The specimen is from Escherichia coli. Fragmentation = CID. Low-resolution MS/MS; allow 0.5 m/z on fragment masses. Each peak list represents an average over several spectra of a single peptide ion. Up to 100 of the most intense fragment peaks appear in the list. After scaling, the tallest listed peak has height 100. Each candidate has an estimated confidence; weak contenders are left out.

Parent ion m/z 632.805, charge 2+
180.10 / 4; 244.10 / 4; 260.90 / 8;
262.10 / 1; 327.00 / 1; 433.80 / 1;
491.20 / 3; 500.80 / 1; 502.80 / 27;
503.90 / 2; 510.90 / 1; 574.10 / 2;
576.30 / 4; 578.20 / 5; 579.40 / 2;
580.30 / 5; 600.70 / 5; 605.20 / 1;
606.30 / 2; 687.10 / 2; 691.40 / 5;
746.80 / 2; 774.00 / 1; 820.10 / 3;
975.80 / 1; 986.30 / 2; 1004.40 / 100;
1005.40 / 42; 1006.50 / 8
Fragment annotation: 260.90 is b2, 491.20 is y5, 502.80 is y10^2, 576.30 is y11^2, 578.20 is y6, 691.40 is y7, 820.10 is y8, 1004.40 is y10, 1005.40 is y10 isotope
Proposed sequence: LM[+15.9949]PSELSGGMAR
Probability correct: 99%
PTMs: oxidation on M2
Formula: C51H89N15O18S2
Matched intensity: 81%
Protein: Intermembrane phospholipid transport system ATP-binding protein MlaF (mlaF, P63386)
Residues: 140-151
Species: Escherichia coli